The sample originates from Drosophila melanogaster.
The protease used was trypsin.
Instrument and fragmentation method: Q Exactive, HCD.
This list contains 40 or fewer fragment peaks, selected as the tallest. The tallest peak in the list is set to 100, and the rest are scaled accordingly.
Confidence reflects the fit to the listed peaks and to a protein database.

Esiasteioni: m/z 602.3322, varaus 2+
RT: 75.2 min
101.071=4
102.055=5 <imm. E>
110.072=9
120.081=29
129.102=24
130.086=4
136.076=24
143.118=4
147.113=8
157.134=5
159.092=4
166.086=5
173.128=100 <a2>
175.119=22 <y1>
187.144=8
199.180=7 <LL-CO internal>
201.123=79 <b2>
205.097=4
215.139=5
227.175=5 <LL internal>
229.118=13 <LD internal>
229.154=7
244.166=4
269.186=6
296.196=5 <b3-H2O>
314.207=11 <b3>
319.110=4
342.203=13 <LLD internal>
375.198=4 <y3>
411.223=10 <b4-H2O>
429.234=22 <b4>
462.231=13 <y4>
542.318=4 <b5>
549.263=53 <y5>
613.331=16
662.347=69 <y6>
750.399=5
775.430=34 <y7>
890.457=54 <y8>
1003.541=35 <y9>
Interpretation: SLLDIISSAER
Confidence: secure, 99%
Alternative assignments: none close
Formula: C51H90N14O19
Calculated mass: 1202.6507 Da
Precursor mass error: -0.7 ppm
Explained intensity: 76%
Bonds covered: 8 of 10
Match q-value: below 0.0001
Observed mass: 1202.650 Da
Residues the ladder does not order: S1-L2, A9-E10